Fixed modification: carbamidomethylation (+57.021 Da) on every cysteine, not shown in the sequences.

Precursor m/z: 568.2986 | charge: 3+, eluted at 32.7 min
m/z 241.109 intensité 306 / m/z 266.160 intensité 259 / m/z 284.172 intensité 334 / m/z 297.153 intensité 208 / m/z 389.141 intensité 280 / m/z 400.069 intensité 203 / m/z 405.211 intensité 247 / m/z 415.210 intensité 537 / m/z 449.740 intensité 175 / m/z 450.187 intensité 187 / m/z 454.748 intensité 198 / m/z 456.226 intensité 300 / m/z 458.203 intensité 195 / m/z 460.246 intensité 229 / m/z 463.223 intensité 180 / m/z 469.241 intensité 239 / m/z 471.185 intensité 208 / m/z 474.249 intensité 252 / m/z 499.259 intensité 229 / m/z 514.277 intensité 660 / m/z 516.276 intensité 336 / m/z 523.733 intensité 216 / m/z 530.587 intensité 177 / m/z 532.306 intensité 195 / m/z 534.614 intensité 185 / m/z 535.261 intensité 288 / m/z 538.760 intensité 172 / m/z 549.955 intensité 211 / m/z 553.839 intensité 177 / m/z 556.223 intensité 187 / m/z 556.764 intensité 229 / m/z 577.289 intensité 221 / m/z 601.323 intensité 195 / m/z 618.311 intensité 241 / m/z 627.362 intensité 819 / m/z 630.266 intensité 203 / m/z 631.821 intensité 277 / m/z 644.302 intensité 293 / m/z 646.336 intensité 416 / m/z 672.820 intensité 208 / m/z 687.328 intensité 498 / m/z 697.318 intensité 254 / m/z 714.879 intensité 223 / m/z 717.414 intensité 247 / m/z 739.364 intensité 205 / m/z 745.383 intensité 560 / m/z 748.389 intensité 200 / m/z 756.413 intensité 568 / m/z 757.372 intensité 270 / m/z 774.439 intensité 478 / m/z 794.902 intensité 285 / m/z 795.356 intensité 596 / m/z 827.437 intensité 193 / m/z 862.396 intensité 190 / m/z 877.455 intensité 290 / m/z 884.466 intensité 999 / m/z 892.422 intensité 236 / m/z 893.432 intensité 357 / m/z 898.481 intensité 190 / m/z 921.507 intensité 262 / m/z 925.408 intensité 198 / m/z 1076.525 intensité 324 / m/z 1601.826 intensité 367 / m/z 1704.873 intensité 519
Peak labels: 284.172 y2 +HK; 415.210 y3 +M; 514.277 y4 +V; 627.362 y5 +I; 756.413 y6 +E; 827.437 y7 +A; 884.466 y8 +G; 1601.826 y14; 534.614 y14^3; 748.389 b6; 474.249 b9^2 +AGA; 1076.525 b10 +E; 538.760 b10^2; 266.160 y2-H2O; 469.241 y9-H2O^2; 601.323 b5-H2O; 405.211 internal EKF
Best hit: TIEKFEAGAEIVMHK
ID confidence: 99%
Monoisotopic mass: 1701.8760 Da; Explained intensity: 34%; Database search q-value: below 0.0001; Stretches of unproven order: I2-E6, H14-K15

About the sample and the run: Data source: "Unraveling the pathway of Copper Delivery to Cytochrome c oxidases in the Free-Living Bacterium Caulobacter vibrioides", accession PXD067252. Taxonomy: Caulobacter vibrioides NA1000. The sample: strain: NA1000; material: whole cells. The enzyme used for digestion was trypsin. The instrument was timsTOF Pro.